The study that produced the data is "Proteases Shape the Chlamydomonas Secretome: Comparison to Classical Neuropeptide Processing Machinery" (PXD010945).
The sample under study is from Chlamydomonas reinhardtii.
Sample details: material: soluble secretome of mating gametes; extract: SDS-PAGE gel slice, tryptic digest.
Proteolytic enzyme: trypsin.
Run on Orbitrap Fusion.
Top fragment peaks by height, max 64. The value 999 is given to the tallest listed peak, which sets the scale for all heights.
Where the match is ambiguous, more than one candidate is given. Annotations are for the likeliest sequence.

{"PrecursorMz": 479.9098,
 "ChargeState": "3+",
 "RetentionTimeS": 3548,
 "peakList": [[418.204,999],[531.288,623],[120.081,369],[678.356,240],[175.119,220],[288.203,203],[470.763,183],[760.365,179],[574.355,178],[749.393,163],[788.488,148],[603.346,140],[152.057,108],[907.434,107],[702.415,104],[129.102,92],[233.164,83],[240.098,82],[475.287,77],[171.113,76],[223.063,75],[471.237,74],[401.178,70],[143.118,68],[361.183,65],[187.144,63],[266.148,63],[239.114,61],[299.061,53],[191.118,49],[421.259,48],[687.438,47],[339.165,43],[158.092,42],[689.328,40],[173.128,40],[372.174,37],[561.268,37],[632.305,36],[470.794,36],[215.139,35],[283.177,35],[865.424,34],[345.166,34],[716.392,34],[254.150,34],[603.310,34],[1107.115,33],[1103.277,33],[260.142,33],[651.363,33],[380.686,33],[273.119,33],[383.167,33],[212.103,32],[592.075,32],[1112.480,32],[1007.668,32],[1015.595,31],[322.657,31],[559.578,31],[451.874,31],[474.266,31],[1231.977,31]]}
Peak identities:
ion	m/z
y4	418.204
y5	531.288
immonium F	120.081
y6	678.356
y1	175.119
b7	760.365
y7	749.393
b8	907.434
LG internal	171.113
y4-NH3	401.178
LG-CO internal	143.118
y3	361.183
y5(2+)	266.148
y1-NH3	158.092
b6	689.328
b7-NH3(2+)	372.174
b5	561.268
b12(2+)	632.305
b6(2+)	345.166
b2	260.142
b7(2+)	380.686
y2-NH3	273.119
Leading candidate: MKETAQAFLGADR, near certain
Modifications: none
Elemental formula: C61H100N18O20S
Calculated monoisotopic mass: 1436.7082 Da
Mass error: -0.4 ppm
Precursor neutral mass: 1436.708 Da